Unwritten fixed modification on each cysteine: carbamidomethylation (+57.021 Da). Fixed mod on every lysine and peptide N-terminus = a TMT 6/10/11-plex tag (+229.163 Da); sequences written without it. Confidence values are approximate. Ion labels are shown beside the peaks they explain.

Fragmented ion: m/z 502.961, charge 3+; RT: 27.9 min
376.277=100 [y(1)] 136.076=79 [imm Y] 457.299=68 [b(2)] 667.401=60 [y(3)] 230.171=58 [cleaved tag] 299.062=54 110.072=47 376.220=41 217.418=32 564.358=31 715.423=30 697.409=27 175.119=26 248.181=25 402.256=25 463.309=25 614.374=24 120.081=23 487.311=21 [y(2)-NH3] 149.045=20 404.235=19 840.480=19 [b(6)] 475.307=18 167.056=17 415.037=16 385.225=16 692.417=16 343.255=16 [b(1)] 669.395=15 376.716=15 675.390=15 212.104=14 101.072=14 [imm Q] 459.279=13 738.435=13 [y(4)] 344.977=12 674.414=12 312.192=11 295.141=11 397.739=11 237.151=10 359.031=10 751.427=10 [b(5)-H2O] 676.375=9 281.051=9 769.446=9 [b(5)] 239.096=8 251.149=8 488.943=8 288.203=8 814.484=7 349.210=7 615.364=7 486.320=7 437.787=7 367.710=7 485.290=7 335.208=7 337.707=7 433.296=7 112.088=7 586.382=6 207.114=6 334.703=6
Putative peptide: INPNTAYQK (confidence 99%)
Mods: only the fixed ones
Calculated mass: 1505.8608 Da
Cleavages seen: 5 of 8
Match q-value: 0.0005
Order taken from the database: P3-T5, Y7-Q8

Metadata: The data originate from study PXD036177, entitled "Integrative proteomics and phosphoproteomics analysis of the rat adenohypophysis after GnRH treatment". The specimen is from Rattus norvegicus. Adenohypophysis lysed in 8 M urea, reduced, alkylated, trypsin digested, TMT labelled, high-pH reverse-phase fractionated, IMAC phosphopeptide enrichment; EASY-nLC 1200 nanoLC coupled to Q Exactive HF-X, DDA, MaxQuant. Sample conditions: material: adenohypophysis; multiplexed conditions: negative control and GnRH (gonadorelin) treated. The enzyme used for digestion was trypsin. Tandem mass spectra were obtained by HCD.